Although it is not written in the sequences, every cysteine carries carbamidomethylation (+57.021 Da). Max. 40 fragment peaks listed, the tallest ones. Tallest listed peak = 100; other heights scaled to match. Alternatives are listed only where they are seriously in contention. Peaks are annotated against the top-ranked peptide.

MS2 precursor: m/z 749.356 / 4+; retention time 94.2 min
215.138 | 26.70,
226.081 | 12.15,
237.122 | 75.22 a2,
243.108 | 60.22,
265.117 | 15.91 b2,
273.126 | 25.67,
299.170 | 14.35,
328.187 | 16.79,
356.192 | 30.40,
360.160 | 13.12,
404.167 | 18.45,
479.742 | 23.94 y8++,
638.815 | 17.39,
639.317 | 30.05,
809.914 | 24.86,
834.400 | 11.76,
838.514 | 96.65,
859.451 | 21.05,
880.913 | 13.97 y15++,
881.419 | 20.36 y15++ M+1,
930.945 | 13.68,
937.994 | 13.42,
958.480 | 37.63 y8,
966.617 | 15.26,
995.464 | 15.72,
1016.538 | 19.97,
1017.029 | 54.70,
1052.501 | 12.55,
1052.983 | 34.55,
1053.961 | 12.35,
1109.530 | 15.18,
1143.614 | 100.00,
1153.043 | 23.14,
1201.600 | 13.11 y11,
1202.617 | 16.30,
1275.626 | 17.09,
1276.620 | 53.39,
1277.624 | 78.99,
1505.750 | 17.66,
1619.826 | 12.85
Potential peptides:
#1 TYQGLQSLDEVCVYHSGVPIFHEGMK (confidence 60%)
Measured neutral mass: 2993.395 Da

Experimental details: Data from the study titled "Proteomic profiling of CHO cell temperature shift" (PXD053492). Sample organism: Cricetulus griseus. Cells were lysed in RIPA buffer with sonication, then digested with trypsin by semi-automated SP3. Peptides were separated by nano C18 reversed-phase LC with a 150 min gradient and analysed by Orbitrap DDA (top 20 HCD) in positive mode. Sample details: strain: CHO-K1 (monoclonal antibody producing); material: cells; medium: SFM-II; treatment: 37 °C (no shift). Proteolysis was carried out with trypsin. Tandem mass spectra were obtained on Orbitrap Eclipse by means of HCD fragmentation.